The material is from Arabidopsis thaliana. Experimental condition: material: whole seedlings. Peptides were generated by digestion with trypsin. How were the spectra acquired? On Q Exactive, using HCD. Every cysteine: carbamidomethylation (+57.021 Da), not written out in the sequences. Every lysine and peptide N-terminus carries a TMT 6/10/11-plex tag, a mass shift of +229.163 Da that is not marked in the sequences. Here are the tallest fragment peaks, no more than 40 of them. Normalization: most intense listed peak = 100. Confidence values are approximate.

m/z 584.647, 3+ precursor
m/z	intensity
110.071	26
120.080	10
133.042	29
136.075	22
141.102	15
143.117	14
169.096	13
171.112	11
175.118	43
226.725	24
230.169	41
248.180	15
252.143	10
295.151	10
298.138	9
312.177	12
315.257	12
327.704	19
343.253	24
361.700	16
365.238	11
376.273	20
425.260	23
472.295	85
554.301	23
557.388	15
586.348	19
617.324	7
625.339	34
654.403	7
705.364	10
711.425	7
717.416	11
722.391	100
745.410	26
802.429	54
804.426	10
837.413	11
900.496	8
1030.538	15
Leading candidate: LELCGLDPAELHR
Confidence in the match: near certain
Modified residues: only the fixed ones
Chemical formula: C73[13C]4H127N20[15N]O23S
Theoretical neutral mass: 1750.9239 Da
Explained intensity: 77%
Observed mass: 1750.919 Da
Interpreted peaks:
110.071	26	immonium H
120.080	10	none
133.042	29	immonium C(cam)
136.075	22	none
141.102	15	PA-CO internal
143.117	14	GL-CO internal
169.096	13	PA internal
171.112	11	GL internal
175.118	43	y1+
226.725	24	none
230.169	41	intact tag
248.180	15	none
252.143	10	none
295.151	10	y2-NH3+
298.138	9	PAE internal
312.177	12	y2+
315.257	12	a1+
327.704	19	none
343.253	24	b1+
361.700	16	y6++
365.238	11	none
376.273	20	none
425.260	23	y3+
472.295	85	b2+
554.301	23	y4+
557.388	15	a3+
586.348	19	none
617.324	7	none
625.339	34	y5+
654.403	7	none
705.364	10	none
711.425	7	none
717.416	11	a4+
722.391	100	y6+
745.410	26	b4+
802.429	54	b5+
804.426	10	none
837.413	11	y7+
900.496	8	none
1030.538	15	b7+